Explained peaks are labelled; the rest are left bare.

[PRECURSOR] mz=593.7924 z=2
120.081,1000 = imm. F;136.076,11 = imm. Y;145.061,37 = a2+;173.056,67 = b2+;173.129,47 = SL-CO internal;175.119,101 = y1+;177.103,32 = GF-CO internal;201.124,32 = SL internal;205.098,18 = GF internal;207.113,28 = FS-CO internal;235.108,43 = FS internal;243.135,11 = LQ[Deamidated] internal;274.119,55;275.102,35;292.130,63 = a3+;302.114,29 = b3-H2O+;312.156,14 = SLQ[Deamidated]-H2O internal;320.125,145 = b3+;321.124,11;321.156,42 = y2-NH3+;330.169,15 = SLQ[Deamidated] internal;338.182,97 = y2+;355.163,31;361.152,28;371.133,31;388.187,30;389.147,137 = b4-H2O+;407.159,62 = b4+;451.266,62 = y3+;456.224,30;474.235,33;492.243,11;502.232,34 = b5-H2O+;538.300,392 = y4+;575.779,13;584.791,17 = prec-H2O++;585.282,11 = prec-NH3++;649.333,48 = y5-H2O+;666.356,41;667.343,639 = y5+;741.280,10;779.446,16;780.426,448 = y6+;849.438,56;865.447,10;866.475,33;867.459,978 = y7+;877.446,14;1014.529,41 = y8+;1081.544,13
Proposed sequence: DGFSLQ[Deamidated]SLYR, probability 99%
Matched intensity: 90%
Protein match: TLD domain-containing protein 2 (TLDC2, A0PJX2)
Organism: Homo sapiens
Order not fixed by the main ion series: D1-G2

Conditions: The sample analysed here came from Homo sapiens. Digestion of the proteins employed trypsin. Fragmentation was carried out by HCD.